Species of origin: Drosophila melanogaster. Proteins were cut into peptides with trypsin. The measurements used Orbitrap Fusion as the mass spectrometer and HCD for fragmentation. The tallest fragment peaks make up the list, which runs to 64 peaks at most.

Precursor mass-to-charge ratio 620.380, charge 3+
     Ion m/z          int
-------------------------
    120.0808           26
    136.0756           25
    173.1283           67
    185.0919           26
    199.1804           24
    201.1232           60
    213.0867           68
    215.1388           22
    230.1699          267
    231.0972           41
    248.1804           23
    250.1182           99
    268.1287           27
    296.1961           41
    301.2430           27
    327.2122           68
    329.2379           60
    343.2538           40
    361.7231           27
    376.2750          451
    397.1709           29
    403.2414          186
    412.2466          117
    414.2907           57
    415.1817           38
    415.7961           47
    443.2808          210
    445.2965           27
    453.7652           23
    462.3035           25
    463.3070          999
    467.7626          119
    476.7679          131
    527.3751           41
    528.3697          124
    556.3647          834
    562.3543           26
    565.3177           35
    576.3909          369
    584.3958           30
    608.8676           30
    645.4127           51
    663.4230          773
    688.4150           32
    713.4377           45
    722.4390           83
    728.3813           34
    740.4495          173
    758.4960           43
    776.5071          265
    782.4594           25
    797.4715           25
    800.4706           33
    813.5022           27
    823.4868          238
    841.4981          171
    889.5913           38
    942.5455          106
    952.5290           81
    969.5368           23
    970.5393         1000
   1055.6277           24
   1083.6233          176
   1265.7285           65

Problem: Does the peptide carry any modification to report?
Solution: Yes. What should be reported: a TMT 6/10/11-plex tag on the N-terminus and a TMT 6/10/11-plex tag on K13.

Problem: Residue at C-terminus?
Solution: Lysine (K)

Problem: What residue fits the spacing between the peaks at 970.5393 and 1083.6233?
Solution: gap=113.0840; residue=leucine or isoleucine (L/I); residue mass=113.0841

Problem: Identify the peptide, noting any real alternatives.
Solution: [+229.1629]-VNLPSTEILSLSK[+229.1629]
Probability correct: 0.99

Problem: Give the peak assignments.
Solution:
173.13,int LS-CO
185.09,int PS
201.12,int LS
213.09,int TE-H2O
230.17,intact tag
231.10,int TE
301.24,a1
329.24,b1
376.28,y1
415.18,int PSTE
443.28,b2
445.30,y6++
463.31,y2
528.37,a3
556.36,b3
576.39,y3
645.41,y4-H2O
663.42,y4
722.44,b5-H2O
740.45,b5
758.50,y5-H2O
776.51,y5
813.50,a6
823.49,b6-H2O
841.50,b6
889.59,y6
942.55,a7
952.53,b7-H2O
970.54,b7
1055.63,a8
1083.62,b8
1265.73,b10-H2O

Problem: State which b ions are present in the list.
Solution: b1, b2, b3, b5, b6, b7 and b8.